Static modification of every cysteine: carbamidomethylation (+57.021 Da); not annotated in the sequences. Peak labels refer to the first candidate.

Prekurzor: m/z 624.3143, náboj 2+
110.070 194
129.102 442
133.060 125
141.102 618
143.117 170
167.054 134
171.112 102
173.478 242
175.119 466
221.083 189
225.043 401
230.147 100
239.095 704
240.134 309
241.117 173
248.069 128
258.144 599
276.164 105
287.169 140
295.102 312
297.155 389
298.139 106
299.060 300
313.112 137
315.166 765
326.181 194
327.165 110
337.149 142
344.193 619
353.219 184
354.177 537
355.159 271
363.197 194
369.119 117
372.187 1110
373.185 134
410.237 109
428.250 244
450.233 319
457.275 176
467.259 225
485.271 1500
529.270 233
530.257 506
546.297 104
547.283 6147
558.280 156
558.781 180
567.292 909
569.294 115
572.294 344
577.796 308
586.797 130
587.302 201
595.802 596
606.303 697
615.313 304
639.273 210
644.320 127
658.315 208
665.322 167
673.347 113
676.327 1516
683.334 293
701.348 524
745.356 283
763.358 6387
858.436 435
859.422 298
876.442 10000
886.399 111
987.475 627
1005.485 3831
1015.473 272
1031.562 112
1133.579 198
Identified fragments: y1 +R at 175.119; y2 +T at 276.164; y3 +S at 363.197; y4 +S at 450.233; y5 +P at 547.283; y6 +E at 676.327; y7 +S at 763.358; y8 +L at 876.442; y9 +E at 1005.485; b2 +K[GG]E at 372.187; b3 +L at 485.271; b5 +SE at 701.348; y5-H2O at 529.270; y5-NH3 at 530.257; y6-H2O at 658.315; y8-H2O at 858.436; y8-NH3 at 859.422; y9-H2O at 987.475; b2-H2O at 354.177; b2-NH3 at 355.159; b3-H2O at 467.259; b5-H2O at 683.334; a2 at 344.193; a3 at 457.275; a5 at 673.347; prec-H2O²⁺ at 615.313
Call: K[GG]ELSEPSSTR
Estimated probability: 99%
PTMs: a diglycine remnant of ubiquitin on K1; Monoisotopic mass: 1246.6153 Da; Error: -1.0 ppm; Cleavages seen: 9 of 9; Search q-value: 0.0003; Protein match: Carbamoyl-phosphate synthase [ammonia], mitochondrial (Cps1, Q8C196); Precursor neutral mass: 1246.614 Da; Stretches of unproven order: none

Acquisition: Sample species: Mus musculus. Sample conditions: material: liver tissue; health: normal tissue. Digested with trypsin. The measurements used Orbitrap Fusion as the mass spectrometer and HCD for fragmentation.